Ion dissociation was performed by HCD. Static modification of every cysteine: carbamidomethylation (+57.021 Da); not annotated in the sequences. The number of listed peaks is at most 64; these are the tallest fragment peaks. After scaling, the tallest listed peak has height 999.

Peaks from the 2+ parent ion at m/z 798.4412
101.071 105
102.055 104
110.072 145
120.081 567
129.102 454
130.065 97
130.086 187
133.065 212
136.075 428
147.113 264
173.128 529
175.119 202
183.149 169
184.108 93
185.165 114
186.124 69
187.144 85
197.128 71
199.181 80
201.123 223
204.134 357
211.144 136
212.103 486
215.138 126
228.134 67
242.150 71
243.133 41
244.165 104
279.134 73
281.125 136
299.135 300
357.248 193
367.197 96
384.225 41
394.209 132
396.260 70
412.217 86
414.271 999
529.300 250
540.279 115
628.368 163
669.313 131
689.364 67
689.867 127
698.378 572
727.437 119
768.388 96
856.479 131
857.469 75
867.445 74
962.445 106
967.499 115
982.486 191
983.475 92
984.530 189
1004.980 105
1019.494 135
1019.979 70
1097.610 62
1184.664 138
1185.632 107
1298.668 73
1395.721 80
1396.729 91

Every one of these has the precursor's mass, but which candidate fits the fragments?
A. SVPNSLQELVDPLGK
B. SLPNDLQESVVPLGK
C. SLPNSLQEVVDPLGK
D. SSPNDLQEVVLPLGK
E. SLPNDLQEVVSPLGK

SLPNSLQEVVDPLGK, labeled C. Matched b and y ion counts: 5 for A, 9 for B, 14 for C, 3 for D and 9 for E.

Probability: 90%
Annotation: 101.071: imm(Q), 102.055: imm(E), 129.102: y_1-H2O, 130.086: y_1-NH3, 147.113: y_1, 173.128: a_2, 183.149: LP-CO internal, 184.108: PN-CO internal, 186.124: y_2-H2O, 201.123: b_2, 204.134: y_2, 211.144: LP internal, 212.103: PN internal, 242.150: LQ internal, 281.125: PNS-H2O internal, 299.135: PNS internal, 384.225: a_4, 394.209: b_4-H2O, 396.260: y_4-H2O, 412.217: b_4, 414.271: y_4, 529.300: y_5, 540.279: PNSLQ internal, 628.368: y_6, 689.364: y_13-H2O++, 689.867: y_13-NH3++, 698.378: y_13++, 727.437: y_7, 856.479: y_8, 967.499: y_9-NH3, 984.530: y_9, 1097.610: y_10, 1184.664: y_11, 1395.721: y_13, 1396.729: y_13 isotope